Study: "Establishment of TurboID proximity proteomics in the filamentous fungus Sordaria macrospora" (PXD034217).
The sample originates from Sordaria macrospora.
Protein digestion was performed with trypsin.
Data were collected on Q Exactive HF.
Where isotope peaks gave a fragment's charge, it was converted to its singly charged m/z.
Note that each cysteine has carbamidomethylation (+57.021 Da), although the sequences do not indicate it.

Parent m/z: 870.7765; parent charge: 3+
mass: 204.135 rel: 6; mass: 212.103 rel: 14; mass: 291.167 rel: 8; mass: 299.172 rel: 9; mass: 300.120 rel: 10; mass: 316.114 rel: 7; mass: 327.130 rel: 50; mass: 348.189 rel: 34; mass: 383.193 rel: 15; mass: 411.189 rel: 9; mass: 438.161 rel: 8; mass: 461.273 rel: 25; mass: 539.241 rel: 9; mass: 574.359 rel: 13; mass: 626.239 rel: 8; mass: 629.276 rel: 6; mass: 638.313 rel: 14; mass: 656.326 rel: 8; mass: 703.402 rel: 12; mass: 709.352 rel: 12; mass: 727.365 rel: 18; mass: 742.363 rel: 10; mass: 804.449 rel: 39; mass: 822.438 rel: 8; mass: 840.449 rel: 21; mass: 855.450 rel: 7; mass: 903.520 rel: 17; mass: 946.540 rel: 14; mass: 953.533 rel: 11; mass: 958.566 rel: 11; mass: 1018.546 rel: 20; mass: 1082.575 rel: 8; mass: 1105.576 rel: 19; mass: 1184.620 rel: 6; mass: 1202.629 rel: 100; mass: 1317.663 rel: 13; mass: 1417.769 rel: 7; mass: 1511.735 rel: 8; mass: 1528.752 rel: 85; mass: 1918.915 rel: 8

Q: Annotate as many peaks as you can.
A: 204.135 (y2), 291.167 (y3), 348.189 (y4), 461.273 (y5), 574.359 (y6), 703.402 (y7), 804.449 (y8), 903.520 (y9), 1018.546 (y10), 1105.576 (y11), 1202.629 (y12), 1317.663 (y13), 1528.752 (y15), 316.114 (b3), 656.326 (b6), 727.365 (b7), 840.449 (b8), 953.533 (b9), 1082.575 (b10), 1184.620 (y12-H2O), 1511.735 (y15-NH3), 411.189 (b4-H2O), 638.313 (b6-H2O), 709.352 (b7-H2O), 822.438 (b8-H2O), 212.103 (int(PN)), 299.172 (int(GIQ)), 300.120 (int(DPS)), 327.130 (int(PND)), 629.276 (int(PSDVTE))

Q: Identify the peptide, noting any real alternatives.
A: EEGIQVALLEPNDPSDVTEIIGSGK
Posterior probability: 99%

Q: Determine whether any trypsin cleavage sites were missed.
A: Missed sites: 0.

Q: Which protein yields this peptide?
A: 4-amino-5-hydroxymethyl-2-methylpyrimidine phosphate synthase (SMACR_07852, A0A8S8ZRN8), residues 32 to 56.

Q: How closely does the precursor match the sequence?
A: Since the calculated m/z is 870.7763, the error works out to +0.2 ppm.

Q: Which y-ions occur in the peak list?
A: y2, y3, y4, y5, y6, y7, y8, y9, y10, y11, y12, y13 and y15.